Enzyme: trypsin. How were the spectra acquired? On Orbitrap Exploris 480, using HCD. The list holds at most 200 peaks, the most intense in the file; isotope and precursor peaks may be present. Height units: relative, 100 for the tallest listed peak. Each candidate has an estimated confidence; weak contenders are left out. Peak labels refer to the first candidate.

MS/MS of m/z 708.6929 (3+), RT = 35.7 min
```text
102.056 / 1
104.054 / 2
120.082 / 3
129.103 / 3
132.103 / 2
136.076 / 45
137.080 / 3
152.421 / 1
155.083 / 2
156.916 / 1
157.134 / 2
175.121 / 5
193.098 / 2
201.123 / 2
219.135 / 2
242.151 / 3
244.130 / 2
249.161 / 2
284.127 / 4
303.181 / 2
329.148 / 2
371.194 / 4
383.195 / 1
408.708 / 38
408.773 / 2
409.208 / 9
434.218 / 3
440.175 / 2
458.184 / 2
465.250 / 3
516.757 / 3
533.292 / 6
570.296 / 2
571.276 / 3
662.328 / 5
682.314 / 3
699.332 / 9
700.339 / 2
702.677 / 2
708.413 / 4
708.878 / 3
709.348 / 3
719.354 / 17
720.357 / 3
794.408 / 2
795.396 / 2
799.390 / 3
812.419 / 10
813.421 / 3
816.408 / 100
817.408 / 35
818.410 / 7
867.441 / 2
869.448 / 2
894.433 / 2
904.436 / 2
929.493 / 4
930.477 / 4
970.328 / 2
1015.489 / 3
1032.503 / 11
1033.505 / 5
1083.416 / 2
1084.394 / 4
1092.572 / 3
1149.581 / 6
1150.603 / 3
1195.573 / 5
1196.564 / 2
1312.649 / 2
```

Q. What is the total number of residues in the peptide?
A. It contains 18 residues.

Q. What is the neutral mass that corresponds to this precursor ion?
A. Subtract 1.00728 from the m/z and multiply the result by 3: 2123.057 Da.

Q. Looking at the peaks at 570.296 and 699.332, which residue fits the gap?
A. The gap amounts to 129.036; the matching residue is glutamate (E) at residue mass 129.043.

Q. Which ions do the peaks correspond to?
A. 175.12 = y1 +R | 303.18 = y2 +Q | 434.22 = y3 +M | 533.29 = y4 +V | 662.33 = y5 +E | 719.35 = y6 +G | 816.41 = y7 +P | 408.71 = y7²⁺ | 929.49 = y8 +L | 465.25 = y8²⁺ | 1092.57 = y9 +Y | 1149.58 = y10 +G | 1312.65 = y11 +Y | 242.15 = b2 +LQ | 371.19 = b3 +E | 570.30 = b5 +AQ | 699.33 = b6 +E | 812.42 = b7 +I | 1032.50 = b9 +YG | 1195.57 = b10 +Y | 799.39 = y7-NH3 | 682.31 = b6-NH3 | 794.41 = b7-H2O | 795.40 = b7-NH3 | 1015.49 = b9-NH3 | 702.68 = precursor-H2O³⁺ | 155.08 = int PG | 284.13 = int PGE | 329.15 = int QEA | 383.20 = int PGEV | 102.06 = imm. E | 104.05 = imm. M | 136.08 = imm. Y | 137.08 = imm. Y+i | 409.21 = y7²⁺+i | 700.34 = b6+i | 720.36 = y6+i | 813.42 = b7+i | 817.41 = y7+i | 818.41 = y7+2i | 1033.51 = b9+i

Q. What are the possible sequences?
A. LQEAQEIYGYLPGEVMQR (0.99)